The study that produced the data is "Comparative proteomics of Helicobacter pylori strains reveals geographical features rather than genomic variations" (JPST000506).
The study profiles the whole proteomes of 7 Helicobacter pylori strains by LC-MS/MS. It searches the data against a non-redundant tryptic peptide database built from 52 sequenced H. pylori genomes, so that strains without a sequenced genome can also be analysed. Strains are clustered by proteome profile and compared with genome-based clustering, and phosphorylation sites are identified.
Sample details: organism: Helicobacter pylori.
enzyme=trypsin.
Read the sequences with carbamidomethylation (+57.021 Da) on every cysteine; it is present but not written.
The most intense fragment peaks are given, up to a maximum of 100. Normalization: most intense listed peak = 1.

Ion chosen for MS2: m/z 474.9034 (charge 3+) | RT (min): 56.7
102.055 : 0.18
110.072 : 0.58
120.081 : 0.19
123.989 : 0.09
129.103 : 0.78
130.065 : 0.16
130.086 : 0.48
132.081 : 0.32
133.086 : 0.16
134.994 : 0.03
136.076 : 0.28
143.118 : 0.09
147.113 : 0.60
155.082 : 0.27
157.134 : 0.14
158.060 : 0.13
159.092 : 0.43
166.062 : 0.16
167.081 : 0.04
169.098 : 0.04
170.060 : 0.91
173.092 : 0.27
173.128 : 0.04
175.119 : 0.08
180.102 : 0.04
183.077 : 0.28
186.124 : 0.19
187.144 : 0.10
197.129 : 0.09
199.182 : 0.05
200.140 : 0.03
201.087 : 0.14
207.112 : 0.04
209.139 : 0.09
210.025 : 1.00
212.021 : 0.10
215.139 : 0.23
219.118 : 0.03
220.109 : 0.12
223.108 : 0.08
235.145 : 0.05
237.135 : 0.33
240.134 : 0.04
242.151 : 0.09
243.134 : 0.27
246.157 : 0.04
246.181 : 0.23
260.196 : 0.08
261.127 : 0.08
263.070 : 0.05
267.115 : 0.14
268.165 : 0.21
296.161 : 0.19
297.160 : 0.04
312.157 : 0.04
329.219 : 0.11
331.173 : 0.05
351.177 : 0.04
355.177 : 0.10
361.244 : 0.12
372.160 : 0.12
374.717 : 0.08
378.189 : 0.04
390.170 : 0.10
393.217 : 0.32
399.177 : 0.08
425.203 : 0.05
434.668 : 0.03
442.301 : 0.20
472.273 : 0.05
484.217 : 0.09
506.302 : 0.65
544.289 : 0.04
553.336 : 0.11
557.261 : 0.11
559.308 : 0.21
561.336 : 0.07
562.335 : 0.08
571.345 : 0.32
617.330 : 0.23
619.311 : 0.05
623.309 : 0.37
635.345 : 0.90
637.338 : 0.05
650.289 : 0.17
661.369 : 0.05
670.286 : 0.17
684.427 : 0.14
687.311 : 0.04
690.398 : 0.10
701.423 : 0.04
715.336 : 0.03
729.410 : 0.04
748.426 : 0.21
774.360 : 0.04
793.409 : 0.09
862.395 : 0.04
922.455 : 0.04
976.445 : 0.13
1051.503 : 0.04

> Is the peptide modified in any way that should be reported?
Yes. Mods: oxidation on M8.

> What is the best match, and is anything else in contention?
WGKEEGIM[Oxidation]DTIK
Reliability: very strong

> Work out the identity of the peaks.
y1	147.11
y2	260.20
y3	361.24
y5	623.31
y5^2	312.16
y7	793.41
y8	922.46
y9	1051.50
b6	687.31
y1-H2O	129.10
y1-NH3	130.09
y5-CH4SO	559.31
y7-CH4SO	729.41
b3-NH3	355.18
b4-NH3	484.22
b6-NH3	670.29
imm E	102.06
imm W	159.09
Likely co-fragmented peptide: EAIEIM[Oxidation]VK (2+), giving b2 201.09, y2 246.18, y3 393.22, y4 506.30, y5 635.35, y6 748.43